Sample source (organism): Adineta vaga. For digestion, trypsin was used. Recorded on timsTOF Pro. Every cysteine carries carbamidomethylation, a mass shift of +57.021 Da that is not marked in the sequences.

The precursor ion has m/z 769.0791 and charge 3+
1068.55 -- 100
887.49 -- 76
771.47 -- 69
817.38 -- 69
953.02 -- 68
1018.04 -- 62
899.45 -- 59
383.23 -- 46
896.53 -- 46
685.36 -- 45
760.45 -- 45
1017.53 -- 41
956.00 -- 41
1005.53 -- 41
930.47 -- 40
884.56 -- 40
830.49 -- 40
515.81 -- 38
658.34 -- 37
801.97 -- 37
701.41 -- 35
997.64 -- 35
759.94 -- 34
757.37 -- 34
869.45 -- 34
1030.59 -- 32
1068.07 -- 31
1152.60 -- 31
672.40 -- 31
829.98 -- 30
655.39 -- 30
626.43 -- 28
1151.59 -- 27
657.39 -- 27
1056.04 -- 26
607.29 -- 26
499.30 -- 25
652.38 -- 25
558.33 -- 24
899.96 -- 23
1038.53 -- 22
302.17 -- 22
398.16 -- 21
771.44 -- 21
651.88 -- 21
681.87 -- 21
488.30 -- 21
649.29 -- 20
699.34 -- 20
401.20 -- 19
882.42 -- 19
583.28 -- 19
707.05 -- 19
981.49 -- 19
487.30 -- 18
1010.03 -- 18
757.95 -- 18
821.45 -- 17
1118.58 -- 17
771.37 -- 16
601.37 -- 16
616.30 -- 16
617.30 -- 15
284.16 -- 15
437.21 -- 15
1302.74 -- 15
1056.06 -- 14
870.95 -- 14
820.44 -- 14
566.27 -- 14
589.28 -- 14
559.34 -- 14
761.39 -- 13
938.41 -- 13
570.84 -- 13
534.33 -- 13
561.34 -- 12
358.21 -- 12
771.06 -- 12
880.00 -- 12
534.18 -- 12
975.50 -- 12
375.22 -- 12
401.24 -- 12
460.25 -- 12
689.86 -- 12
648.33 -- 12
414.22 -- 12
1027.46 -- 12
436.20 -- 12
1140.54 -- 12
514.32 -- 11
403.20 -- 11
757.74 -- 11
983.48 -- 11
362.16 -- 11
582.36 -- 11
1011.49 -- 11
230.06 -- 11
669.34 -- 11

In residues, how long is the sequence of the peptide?
22 residues in total.

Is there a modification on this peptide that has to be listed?
Yes; deamidation on N6.

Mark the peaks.
y4+ at 487.30 | y5+ at 558.33 | y6+ at 657.39 | y9+ at 1030.59 | y9++ at 515.81 | y12+ at 1302.74 | y12++ at 651.88 | y13++ at 701.41 | y14++ at 757.95 | y16++ at 829.98 | y17++ at 887.49 | y18++ at 953.02 | y19++ at 1017.53 | y20++ at 1068.07 | b4+ at 401.20 | y12++ 13C at 652.38 | y16++ 13C at 830.49 | y19++ 13C at 1018.04

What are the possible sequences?
AVTEMN(+0.98)GSIVGSKPLYVALAQR
P(correct): 95%
Close rivals: none

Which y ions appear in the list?
y4, y5, y6, y9, y12, y13, y14, y16, y17, y18, y19 and y20.

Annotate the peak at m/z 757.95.
The peak at m/z 757.95 is assigned to y14++, which represents the last 14 residues (IVGSKPLYVALAQR), charge 2+.

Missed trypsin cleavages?
None were missed.

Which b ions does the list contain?
b4.